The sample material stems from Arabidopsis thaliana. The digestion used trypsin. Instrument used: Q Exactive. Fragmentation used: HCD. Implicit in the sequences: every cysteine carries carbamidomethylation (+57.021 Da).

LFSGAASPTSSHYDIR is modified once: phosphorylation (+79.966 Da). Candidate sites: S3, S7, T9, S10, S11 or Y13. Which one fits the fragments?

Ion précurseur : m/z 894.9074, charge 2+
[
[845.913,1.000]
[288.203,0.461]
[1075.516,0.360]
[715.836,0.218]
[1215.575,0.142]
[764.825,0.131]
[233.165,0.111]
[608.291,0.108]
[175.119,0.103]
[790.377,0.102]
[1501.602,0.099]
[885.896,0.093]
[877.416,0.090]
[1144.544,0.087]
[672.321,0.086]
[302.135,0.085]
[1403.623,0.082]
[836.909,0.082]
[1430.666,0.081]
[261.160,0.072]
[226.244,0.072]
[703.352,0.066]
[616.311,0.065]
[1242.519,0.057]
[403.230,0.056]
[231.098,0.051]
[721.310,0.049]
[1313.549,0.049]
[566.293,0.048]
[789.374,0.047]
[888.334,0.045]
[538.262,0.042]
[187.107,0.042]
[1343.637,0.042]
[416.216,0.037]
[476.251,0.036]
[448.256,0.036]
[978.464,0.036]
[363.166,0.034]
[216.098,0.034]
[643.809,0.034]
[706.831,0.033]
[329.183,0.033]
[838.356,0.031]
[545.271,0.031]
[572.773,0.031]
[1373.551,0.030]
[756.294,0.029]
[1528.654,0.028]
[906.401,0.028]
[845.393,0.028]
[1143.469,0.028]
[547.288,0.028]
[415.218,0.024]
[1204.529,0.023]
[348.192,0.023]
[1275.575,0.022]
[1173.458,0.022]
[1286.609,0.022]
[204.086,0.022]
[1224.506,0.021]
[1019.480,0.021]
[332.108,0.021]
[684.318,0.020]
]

site: S7 | peptide: LFSGAAS[+79.9663]PTSSHYDIR. For y9^2+ at 538.262, y8 at 978.464 and y9 at 1075.516, S7 gives a match and placement on T9 gives none. y9^2+ at 538.262, y7 at 877.416 and y9 at 1075.516 can be explained by S7 but not by S10. S7, not S3, is consistent with y13^2+ at 721.310, y10 at 1242.519 and y11 at 1313.549.

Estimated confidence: 90%
Fragment annotation: 175.119: y1, 216.098: int. SGA, 233.165: a2, 261.160: b2, 288.203: y2, 348.192: b3, 363.166: int. FSGA, 403.230: y3, 448.256: a5, 476.251: b5, 538.262: y9^2+, 547.288: b6, 566.293: y4, 572.773: y10-98^2+, 608.291: y11-98^2+, 616.311: b7-98, 643.809: y12-98^2+, 672.321: y13-98^2+, 703.352: y5, 715.836: y14-98^2+, 721.310: y13^2+, 764.825: y14^2+, 789.374: y15-98^2+, 790.377: y6, 838.356: y15^2+, 845.913: precursor-98^2+, 877.416: y7, 885.896: precursor-18^2+, 978.464: y8, 1075.516: y9, 1144.544: y10-98, 1215.575: y11-98, 1224.506: y10-18, 1242.519: y10, 1286.609: y12-98, 1313.549: y11, 1343.637: y13-98, 1403.623: b14-98, 1430.666: y14-98, 1501.602: b14, 1528.654: y14